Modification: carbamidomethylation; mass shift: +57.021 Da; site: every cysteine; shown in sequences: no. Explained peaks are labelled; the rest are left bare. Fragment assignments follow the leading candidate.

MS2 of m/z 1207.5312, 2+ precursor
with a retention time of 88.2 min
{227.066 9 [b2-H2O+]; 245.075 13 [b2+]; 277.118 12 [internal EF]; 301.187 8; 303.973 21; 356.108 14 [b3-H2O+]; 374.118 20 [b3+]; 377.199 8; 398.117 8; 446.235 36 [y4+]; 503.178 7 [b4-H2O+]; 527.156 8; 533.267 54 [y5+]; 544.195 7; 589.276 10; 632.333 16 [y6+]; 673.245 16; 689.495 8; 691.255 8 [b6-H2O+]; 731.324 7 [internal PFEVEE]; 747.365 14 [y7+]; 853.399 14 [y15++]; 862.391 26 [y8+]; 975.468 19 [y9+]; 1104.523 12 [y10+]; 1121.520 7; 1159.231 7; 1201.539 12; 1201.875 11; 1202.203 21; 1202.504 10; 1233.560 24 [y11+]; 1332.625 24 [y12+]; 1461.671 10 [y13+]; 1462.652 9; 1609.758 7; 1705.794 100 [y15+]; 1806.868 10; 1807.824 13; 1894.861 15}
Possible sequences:
1. EDEFSTPFEVEEIDDVSPSSR, 99%
Modifications: none | Formula: C103H152N24O43 | Calculated mass: 2413.0445 Da | Bond coverage: 13 of 20 | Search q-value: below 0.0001 | Species: Bos taurus | Neutral mass: 2413.048 Da | Residues the ladder does not order: E1-D2, F4-T6, P7-F8, P18-R21

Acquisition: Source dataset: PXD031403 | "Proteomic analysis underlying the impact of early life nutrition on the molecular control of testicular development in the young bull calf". Source organism: Bos taurus. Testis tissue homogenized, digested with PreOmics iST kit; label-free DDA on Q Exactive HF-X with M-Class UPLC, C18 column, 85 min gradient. Recorded for this sample: material: testes parenchyma. Proteins were proteolysed with trypsin. The fragmentation method was HCD.